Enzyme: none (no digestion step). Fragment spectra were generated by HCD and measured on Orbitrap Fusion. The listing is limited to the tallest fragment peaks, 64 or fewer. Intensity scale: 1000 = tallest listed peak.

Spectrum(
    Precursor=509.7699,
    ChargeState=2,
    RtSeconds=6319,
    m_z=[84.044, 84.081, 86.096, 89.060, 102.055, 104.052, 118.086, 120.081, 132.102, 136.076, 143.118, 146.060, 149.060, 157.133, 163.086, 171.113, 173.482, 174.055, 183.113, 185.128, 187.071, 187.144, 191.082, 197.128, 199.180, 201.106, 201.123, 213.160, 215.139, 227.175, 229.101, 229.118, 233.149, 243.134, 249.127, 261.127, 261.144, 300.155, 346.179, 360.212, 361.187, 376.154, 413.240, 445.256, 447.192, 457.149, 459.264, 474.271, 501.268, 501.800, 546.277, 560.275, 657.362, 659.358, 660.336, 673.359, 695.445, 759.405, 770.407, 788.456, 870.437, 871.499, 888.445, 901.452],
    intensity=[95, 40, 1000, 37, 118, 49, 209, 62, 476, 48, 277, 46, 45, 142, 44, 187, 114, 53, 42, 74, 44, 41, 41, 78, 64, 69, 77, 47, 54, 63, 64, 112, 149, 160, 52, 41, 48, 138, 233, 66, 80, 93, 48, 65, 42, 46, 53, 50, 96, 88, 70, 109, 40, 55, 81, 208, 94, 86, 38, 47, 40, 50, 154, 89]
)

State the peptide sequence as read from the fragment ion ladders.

Charge 2+ and m/z 509.7699 put the neutral mass of the precursor at 1017.525 Da.

For the y series, read from the C-terminus and start from water plus a proton (19.018):
y1 118.086: +99.068 = V
y2 249.127: +131.041 = M
y3 346.179: +97.052 = P
y4 459.264: +113.085 = L/I
Mass difference, last y ion to MH+: 559.27 = an unassigned stretch

Start at 1.007 (a proton) and follow the b series from the N-terminus:
b2 185.128: +184.121 = maybe A + L/I; order not shown
b3 300.155: +115.027 = D
b4 413.240: +113.085 = L/I
b5 560.275: +147.035 = M(+15.99)
b6 673.359: +113.084 = L/I
b7 770.407: +97.048 = P
b8 901.452: +131.045 = M
What remains between the final b ion and the whole peptide (MH+, less water)? 99.07 = V

Putting the steps together: {184.121}DLM[Oxidation]LPMV. This is not a full sequence. Leu and Ile weigh the same, so both are written L.

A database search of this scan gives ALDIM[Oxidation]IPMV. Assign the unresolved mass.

184.121: AL, 184.121 by calculation
Calculated mass 1017.524 Da; observed 1017.525 Da.

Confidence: confident
Identified fragments: 86.10 [imm(L/I)], 104.05 [imm(M)], 118.09 [y1], 157.13 [a2], 185.13 [b2], 249.13 [y2], 300.16 [b3], 346.18 [y3], 376.15 [int. DIM[Oxidation]], 413.24 [b4], 459.26 [y4], 560.28 [b5], 673.36 [b6], 770.41 [b7], 901.45 [b8]